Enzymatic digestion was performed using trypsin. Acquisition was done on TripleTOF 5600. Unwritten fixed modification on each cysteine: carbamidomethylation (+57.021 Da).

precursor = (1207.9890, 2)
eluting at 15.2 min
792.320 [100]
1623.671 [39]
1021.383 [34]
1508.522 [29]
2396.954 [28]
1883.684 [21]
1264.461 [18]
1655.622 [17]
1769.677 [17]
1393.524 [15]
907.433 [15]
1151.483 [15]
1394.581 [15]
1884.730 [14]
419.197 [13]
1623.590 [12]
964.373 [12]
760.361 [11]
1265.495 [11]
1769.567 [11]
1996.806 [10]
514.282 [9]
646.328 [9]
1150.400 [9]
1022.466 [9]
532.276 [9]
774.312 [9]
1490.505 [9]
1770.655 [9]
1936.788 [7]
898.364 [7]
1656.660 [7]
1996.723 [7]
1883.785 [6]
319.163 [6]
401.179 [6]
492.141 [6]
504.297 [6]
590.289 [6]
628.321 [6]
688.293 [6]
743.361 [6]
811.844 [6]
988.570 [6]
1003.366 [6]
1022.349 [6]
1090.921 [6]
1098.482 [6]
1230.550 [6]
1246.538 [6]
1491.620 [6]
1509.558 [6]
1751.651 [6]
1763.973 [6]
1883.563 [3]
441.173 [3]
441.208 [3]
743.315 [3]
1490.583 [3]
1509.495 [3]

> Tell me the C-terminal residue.
The residue is lysine (K).

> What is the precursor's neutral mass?
2413.963 Da, where the mass equals 2 times (m/z − 1.00728).

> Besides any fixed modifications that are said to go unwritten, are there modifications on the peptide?
Reportable modification: yes; oxidation on M3.

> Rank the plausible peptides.
AVM[Oxidation]TLNNFDEGGEGGDPSECDGK
Est. probability: 0.99

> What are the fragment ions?
mz,ion
319.16,y3+
401.18,b4-H2O+
419.20,b4+
492.14,SECD internal
532.28,b5+
628.32,b6-H2O+
646.33,b6+
760.36,b7+
774.31,y7-H2O+
792.32,y7+
907.43,b8+
964.37,y9+
1003.37,y10-H2O+
1021.38,y10+
1022.47,b9+
1151.48,b10+
1264.46,y13+
1393.52,y14+
1394.58,b13+
1490.51,y15-H2O+
1491.62,b15-NH3+
1508.52,y15+
1623.67,b16+
1655.62,y16+
1751.65,y17-H2O+
1769.68,y17+
1883.68,y18+
1936.79,b19+
1996.81,y19+

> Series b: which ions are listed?
b4, b5, b6, b7, b8, b9, b10, b13, b16 and b19.

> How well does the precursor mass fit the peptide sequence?
Using the theoretical m/z of 1207.9892, one obtains an error of -0.2 ppm.